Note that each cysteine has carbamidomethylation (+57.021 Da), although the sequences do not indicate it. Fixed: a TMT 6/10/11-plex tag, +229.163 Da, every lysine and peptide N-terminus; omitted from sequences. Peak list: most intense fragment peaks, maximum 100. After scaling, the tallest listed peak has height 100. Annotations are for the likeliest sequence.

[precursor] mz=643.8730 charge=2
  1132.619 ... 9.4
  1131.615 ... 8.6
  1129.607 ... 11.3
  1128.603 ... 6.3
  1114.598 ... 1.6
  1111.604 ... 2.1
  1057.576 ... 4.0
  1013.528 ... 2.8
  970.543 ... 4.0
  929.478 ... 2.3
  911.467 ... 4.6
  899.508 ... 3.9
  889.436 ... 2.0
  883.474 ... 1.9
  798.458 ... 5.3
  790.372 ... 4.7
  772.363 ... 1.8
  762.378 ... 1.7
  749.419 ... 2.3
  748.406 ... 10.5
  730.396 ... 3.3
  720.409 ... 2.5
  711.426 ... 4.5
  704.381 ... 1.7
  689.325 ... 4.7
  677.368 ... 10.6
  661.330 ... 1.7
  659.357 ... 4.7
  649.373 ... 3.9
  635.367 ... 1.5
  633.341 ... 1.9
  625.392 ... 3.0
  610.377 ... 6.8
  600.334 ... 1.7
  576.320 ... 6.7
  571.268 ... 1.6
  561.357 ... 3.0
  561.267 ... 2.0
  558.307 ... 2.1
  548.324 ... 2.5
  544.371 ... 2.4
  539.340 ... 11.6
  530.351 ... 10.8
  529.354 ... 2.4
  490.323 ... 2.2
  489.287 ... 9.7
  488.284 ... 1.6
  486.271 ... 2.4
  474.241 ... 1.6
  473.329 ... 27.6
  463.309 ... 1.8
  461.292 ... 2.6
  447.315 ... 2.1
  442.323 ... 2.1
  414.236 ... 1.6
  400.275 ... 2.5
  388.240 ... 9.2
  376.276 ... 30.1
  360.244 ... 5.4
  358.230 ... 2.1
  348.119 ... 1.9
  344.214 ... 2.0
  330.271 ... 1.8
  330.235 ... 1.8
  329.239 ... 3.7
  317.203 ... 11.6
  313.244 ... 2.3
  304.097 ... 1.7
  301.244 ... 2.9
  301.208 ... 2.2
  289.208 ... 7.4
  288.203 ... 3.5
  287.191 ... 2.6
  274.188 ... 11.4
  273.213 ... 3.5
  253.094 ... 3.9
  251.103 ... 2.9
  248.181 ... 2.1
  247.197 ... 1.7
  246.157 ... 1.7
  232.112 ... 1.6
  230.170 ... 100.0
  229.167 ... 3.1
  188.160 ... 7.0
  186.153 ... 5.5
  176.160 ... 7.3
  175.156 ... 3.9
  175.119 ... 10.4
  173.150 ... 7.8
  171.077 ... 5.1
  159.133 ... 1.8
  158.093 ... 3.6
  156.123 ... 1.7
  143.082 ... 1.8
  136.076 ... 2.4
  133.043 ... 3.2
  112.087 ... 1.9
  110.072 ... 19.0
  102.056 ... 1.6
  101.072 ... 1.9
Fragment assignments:
136.076  Y immonium
230.170  cleaved tag
289.208  a1
317.203  b1
360.244  a2
376.276  y1
388.240  b2
461.292  a3
489.287  b3
539.340  y2
548.324  a4
558.307  b4-H2O
576.320  b4
610.377  y3
649.373  a5
659.357  b5-H2O
677.368  b5
711.426  y4
720.409  a6
730.396  b6-H2O
748.406  b6
798.458  y5
883.474  a7
899.508  y6
911.467  b7
970.543  y7
Assignment: SATSTAYK
Certainty: almost certain
Modifications: only the fixed ones
Calculated monoisotopic mass: 1285.7284 Da
Mass error: +2.4 ppm
Bonds covered: 7 of 7
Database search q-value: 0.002
Measured neutral mass: 1285.731 Da

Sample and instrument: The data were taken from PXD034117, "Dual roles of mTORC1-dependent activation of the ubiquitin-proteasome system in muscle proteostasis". In terms of species, the sample is from Mus musculus. Experimental condition: material: skeletal muscle. The peptides come from proteins digested with trypsin. These spectra were measured on Q Exactive HF.